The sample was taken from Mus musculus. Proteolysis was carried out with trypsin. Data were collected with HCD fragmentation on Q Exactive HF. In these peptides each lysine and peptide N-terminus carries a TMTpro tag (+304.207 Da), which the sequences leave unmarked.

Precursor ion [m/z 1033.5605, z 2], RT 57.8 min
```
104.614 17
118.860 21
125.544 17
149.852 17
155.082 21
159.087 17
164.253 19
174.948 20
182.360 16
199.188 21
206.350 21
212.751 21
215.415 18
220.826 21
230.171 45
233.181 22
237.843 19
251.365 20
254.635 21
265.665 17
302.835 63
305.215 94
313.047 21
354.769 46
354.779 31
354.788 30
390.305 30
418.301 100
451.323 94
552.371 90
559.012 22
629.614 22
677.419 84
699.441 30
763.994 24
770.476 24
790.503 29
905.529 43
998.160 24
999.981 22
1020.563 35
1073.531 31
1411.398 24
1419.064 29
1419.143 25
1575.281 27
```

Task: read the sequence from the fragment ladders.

Charge 2+ and m/z 1033.5605 put the neutral mass of the precursor at 2065.106 Da.

Take water plus a proton (19.018) as the start and read the y series from the C-terminus:
y1 451.323: +432.305 = K(+304.21)
y2 552.371: +101.048 = T
y3 699.441: +147.070 = F
y4 770.476: +71.035 = A
Taking the last y ion from MH+ leaves 1295.64 = a gap that this step does not resolve

For the b series, read from the N-terminus and start from a proton (1.007):
b1 418.301: +417.294 = L/I with the terminal +304.21
b ion 677.419: +259.118 = possibly C + R, or M + Q (order not shown)
b ion 790.503: +113.084 = L/I
b ion 905.529: +115.026 = D
b ion 1020.563: +115.034 = D

Joining the ladders at b 1020.563 and y 770.476: 276.08 = possibly E + M(+15.99) (order not shown)

These singly charged ions give only part of the sequence: L(259.118 Da)LDD(276.08 Da)AFTK. L is written for L/I.

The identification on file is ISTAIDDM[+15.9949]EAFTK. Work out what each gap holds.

259.118 Da is STA, whose residues add up to 259.117.
276.08 Da is M[+15.9949]E, whose residues add up to 276.078.
The whole peptide comes to 2065.090 Da, against 2065.106 measured.

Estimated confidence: confident
Assignments: 305.215 (whole tag) | 390.305 (a1) | 418.301 (b1) | 451.323 (y1) | 552.371 (y2) | 677.419 (b4) | 699.441 (y3) | 770.476 (y4) | 790.503 (b5) | 905.529 (b6) | 1020.563 (b7)